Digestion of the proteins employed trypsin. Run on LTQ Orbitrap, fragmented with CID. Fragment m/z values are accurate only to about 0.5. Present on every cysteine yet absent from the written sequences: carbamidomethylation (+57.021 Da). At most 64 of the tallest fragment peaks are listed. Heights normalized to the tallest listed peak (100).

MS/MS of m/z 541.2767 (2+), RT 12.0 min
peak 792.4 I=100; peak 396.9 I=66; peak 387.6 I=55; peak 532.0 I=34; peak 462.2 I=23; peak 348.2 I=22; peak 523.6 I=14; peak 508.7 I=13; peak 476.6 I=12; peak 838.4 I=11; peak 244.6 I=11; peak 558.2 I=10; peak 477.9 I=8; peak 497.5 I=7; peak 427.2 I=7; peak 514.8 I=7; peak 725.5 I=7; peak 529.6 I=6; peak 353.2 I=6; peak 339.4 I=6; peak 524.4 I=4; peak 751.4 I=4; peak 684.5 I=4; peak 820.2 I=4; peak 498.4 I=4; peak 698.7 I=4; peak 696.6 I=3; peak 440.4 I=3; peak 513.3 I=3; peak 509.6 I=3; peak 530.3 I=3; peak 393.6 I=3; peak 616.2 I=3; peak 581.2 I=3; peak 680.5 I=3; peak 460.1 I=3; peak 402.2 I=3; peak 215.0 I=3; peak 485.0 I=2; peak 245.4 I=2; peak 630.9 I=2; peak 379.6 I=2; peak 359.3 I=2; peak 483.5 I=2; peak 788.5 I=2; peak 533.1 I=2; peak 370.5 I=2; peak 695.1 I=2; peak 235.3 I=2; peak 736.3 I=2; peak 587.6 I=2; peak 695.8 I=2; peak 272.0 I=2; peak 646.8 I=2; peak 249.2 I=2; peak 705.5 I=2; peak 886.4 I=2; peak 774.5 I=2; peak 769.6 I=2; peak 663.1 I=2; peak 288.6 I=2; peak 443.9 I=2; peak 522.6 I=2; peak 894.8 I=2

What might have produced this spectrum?
SAMPHGVASPK
Reliability: 99%

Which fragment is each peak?
- 348.2: y7^2+
- 359.3: a4
- 396.9: y8^2+
- 402.2: y4
- 462.2: y9^2+
- 532.0: prec-18^2+
- 558.2: y6
- 581.2: b6
- 680.5: b7
- 751.4: b8
- 792.4: y8
- 838.4: b9

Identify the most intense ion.
The ion y8 gives the peak at m/z 792.4; it corresponds to the last 8 residues (PHGVASPK), charge 1+.

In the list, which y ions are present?
y4, y6, y7, y8 and y9.

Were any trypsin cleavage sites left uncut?
No.

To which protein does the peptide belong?
Xaa-Pro aminopeptidase (C8U37_10998, A0A2T5IKI3), residues 191 to 201.